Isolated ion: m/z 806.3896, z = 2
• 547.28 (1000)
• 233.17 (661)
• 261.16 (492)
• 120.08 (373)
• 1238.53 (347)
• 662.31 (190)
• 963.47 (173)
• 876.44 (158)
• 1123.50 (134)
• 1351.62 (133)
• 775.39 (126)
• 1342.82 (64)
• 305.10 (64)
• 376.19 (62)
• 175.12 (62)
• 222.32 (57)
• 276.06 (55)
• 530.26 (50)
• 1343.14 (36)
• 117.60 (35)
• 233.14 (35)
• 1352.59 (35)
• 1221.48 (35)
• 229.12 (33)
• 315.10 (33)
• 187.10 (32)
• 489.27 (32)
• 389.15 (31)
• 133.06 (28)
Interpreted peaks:
120.08: imm(F)
175.12: y(1)
229.12: int(ID)
233.17: a(2)
261.16: b(2)
276.06: int(DC(cam))
376.19: int(FID)
389.15: int(IDC(cam))
489.27: b(4)
530.26: y(5)-17
547.28: y(5)
662.31: y(6)
775.39: y(7)
876.44: y(8)
963.47: y(9)
1123.50: y(10)
1238.53: y(11)
1351.62: y(12)
Proposed sequence: LFIDC(cam)STIDPTSSR
Probability correct: 99%
Alternatives: n/a
PTMs: carbamidomethylation on C5; Molecular formula: C68H110N18O25S; Calculated monoisotopic mass: 1610.7610 Da; Mass error: +2.2 ppm; Intensity explained: 90%; Backbone bonds with an ion: 9 of 13; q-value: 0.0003; Species: Sordaria macrospora; Precursor neutral mass: 1610.765 Da; Stretches of unproven order: L1-F2, P10-S13

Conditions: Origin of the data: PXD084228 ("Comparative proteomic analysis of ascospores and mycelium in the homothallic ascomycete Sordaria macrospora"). The sample was prepared from Sordaria macrospora. Sample details: genotype: wild type; medium: SWG medium. Proteolysis: trypsin. Fragmentation by HCD; spectra measured on Q Exactive HF.